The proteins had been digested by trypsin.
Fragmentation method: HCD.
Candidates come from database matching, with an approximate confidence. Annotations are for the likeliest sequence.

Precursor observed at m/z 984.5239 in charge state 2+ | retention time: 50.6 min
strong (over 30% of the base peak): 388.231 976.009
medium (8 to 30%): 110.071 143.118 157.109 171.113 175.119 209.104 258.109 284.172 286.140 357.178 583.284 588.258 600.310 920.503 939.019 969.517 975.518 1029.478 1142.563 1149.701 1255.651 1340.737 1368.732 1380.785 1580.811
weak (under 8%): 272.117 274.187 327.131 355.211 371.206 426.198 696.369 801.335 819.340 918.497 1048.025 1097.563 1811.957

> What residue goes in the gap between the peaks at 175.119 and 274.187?
Subtraction gives 99.068, which matches the residue mass of valine (V) (99.068).

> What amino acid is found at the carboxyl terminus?
Arginine, R.

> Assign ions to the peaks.
ion	m/z
precursor-NH3^2+	976.009
y3	388.231
y1	175.119
b13	1368.732
b5	588.258
y5-NH3	583.284
y5	600.310
b15	1580.811
y13	1380.785
precursor-H2O^2+	975.518
int. AEG	258.109
a13	1340.737
y1-H2O	157.109
b10	1029.478
b12	1255.651
b11	1142.563
y10	1149.701
y3-NH3	371.206
int. PDNV	426.198
y2	274.187
int. PDN	327.131
b8-H2O	801.335
y6-NH3	696.369
b8	819.340

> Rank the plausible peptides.
1) RC(+57.02)AAEGSSPLLLLPDNVR	high, 99%

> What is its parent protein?
Low-density lipoprotein receptor-related protein 2 (LRP2, P98164), residues 4046 to 4063.